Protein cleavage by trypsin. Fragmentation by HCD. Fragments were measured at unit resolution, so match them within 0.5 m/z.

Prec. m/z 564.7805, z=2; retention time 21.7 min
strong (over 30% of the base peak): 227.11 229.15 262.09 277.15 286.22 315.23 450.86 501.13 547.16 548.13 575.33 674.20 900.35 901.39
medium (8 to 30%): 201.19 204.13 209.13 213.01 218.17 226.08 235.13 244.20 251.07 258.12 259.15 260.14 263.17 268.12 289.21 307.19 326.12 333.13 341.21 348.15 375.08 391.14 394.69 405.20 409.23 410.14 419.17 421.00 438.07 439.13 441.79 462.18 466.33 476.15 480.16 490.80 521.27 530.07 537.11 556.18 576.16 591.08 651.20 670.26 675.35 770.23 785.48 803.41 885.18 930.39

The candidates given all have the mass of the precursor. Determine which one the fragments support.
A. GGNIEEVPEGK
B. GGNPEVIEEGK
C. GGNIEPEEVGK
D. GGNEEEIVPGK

It's B: GGNPEVIEEGK. Matches (b and y ions) = 6 for A, 10 for B, 5 for C and 4 for D.

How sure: 0.99
Interpreted peaks: 201.19 (a3), 204.13 (y2), 229.15 (b3), 326.12 (b4), 333.13 (y3), 438.07 (b5-NH3), 450.86 (y8++), 462.18 (y4), 537.11 (b6-NH3), 575.33 (y5), 576.16 (y5 iso1), 674.20 (y6), 675.35 (y6 iso1), 803.41 (y7), 900.35 (y8), 901.39 (y8 iso1)